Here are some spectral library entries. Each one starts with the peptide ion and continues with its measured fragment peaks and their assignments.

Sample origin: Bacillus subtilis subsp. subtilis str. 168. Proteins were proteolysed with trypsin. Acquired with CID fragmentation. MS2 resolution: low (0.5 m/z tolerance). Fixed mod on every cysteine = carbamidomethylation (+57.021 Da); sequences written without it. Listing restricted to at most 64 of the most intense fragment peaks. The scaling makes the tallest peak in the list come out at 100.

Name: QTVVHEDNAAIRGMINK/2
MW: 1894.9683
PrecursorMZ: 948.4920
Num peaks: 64
548.44 3 b5-NH3
562.43 3 y5
671.29 2
677.43 4 b6-NH3
678.40 2 b6-NH3 iso1
718.52 5 y6
719.47 2 y6 iso1
726.30 2
735.14 15 y13^2+
735.88 2
753.59 5
775.75 2
784.71 11 y14^2+
791.33 5
792.46 18 b7-NH3
793.46 5 b7-NH3 iso1
809.81 7
810.59 7
818.92 4
831.53 5 y7
834.05 3 y15^2+
852.69 2
867.13 27
868.12 6
869.27 2
875.79 25 y16-H2O^2+ or b16^2+
876.61 19
884.77 7
902.62 4 y8
903.67 4
905.22 2
906.44 3 b8-NH3
909.01 2
917.82 3
918.63 2
922.39 9
923.24 2
931.19 100
932.06 39
939.82 60 precursor-H2O^2+
940.48 15
973.72 3 y9
977.59 3 b9-NH3
1048.52 3 b10-NH3
1049.72 2
1087.67 22 y10
1088.72 14 y10 iso1
1089.72 3
1161.61 4 b11-NH3
1178.69 2 b11
1202.80 7 y11
1203.76 4 y11 iso1
1317.90 3 b12-NH3
1331.79 6 y12
1332.72 6 y12 iso1
1333.80 2
1334.76 2 b12
1468.85 8 y13
1469.81 5 y13 iso1
1505.68 2
1506.64 3
1568.90 2
1618.96 4 b15-NH3
1620.00 3 b15-NH3 iso1
Match probability: 99%